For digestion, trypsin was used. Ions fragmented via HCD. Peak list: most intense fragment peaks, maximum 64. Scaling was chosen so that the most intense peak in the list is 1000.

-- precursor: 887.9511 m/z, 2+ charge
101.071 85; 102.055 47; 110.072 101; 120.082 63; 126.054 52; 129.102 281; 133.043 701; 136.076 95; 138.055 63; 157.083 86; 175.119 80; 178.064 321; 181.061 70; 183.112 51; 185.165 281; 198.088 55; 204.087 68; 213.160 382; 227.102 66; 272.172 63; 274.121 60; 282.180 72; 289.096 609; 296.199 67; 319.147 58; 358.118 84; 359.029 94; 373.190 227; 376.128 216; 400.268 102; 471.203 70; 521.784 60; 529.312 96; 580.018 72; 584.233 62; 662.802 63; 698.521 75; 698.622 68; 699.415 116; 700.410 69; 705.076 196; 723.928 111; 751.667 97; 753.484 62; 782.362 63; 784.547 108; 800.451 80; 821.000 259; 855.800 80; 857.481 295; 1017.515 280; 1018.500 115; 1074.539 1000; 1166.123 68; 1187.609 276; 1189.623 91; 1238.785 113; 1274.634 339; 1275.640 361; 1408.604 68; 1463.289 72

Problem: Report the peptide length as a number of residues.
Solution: It has 16 residues.

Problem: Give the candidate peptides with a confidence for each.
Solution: VLC[Carbamidomethyl]QSLGC[Carbamidomethyl]GTAVERPK
Est. probability: 99%
Not ruled out: nothing close

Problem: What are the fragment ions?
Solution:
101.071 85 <imm Q>; 102.055 47 <imm E>; 110.072 101 <unassigned>; 120.082 63 <unassigned>; 126.054 52 <unassigned>; 129.102 281 <y1-H2O>; 133.043 701 <imm C(cam)>; 136.076 95 <unassigned>; 138.055 63 <unassigned>; 157.083 86 <unassigned>; 175.119 80 <unassigned>; 178.064 321 <unassigned>; 181.061 70 <unassigned>; 183.112 51 <unassigned>; 185.165 281 <a2>; 198.088 55 <unassigned>; 204.087 68 <unassigned>; 213.160 382 <b2>; 227.102 66 <unassigned>; 272.172 63 <unassigned>; 274.121 60 <unassigned>; 282.180 72 <unassigned>; 289.096 609 <unassigned>; 296.199 67 <unassigned>; 319.147 58 <unassigned>; 358.118 84 <internal C[Carbamidomethyl]QS-H2O>; 359.029 94 <unassigned>; 373.190 227 <b3>; 376.128 216 <internal C[Carbamidomethyl]QS>; 400.268 102 <y3>; 471.203 70 <unassigned>; 521.784 60 <unassigned>; 529.312 96 <y4>; 580.018 72 <unassigned>; 584.233 62 <unassigned>; 662.802 63 <unassigned>; 698.521 75 <unassigned>; 698.622 68 <unassigned>; 699.415 116 <y6>; 700.410 69 <unassigned>; 705.076 196 <unassigned>; 723.928 111 <unassigned>; 751.667 97 <unassigned>; 753.484 62 <unassigned>; 782.362 63 <unassigned>; 784.547 108 <unassigned>; 800.451 80 <y7>; 821.000 259 <unassigned>; 855.800 80 <unassigned>; 857.481 295 <y8>; 1017.515 280 <y9>; 1018.500 115 <unassigned>; 1074.539 1000 <y10>; 1166.123 68 <unassigned>; 1187.609 276 <y11>; 1189.623 91 <unassigned>; 1238.785 113 <unassigned>; 1274.634 339 <y12>; 1275.640 361 <y12 M+1>; 1408.604 68 <unassigned>; 1463.289 72 <unassigned>

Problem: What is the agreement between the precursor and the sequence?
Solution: theoretical_mz=887.9506; error=+0.6 ppm.

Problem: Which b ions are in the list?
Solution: b2 and b3.

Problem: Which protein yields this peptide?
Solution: T-cell differentiation antigen CD6 (CD6, P30203), residues 301 to 316.